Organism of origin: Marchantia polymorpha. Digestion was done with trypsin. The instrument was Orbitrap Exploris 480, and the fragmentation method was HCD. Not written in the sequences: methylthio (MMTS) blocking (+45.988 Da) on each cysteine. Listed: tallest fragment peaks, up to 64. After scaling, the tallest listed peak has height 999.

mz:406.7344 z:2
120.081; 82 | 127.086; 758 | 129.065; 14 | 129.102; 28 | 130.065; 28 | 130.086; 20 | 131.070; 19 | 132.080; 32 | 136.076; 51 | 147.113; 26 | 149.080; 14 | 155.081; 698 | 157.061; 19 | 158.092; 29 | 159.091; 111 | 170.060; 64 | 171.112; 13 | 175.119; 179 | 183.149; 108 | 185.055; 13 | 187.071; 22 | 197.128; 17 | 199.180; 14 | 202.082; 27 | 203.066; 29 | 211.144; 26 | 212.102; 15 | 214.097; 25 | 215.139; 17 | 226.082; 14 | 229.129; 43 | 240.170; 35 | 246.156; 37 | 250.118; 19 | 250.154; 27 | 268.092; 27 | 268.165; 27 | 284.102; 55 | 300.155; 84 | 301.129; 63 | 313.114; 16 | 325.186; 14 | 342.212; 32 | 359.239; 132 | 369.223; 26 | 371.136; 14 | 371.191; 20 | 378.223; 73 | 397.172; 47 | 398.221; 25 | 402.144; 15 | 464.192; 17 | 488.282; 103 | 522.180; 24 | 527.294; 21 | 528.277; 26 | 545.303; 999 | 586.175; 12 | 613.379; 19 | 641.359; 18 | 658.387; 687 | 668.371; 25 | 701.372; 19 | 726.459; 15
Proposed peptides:
  GPLGELAR (confidence 99%)
PTMs: none; Formula: C35H61N11O11; Calculated monoisotopic mass: 811.4552 Da; Precursor mass error: -1.2 ppm; Backbone bonds with an ion: 7 of 7; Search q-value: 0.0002; Neutral mass: 811.454 Da; Residues the ladder does not order: none
What each peak is: 127.086 = a2+, 155.081 = b2+, 158.092 = y1-NH3+, 171.112 = internal LG, 175.119 = y1+, 183.149 = internal PL-CO, 187.071 = internal GE, 211.144 = internal PL, 229.129 = y2-NH3+, 240.170 = a3+, 246.156 = y2+, 250.154 = b3-H2O+, 268.165 = b3+, 300.155 = internal LGE, 325.186 = b4+, 342.212 = y3-NH3+, 359.239 = y3+, 371.191 = internal GELA, 378.223 = y7++, 398.221 = prec-NH3++, 488.282 = y4+, 527.294 = y5-H2O+, 528.277 = y5-NH3+, 545.303 = y5+, 641.359 = y6-NH3+, 658.387 = y6+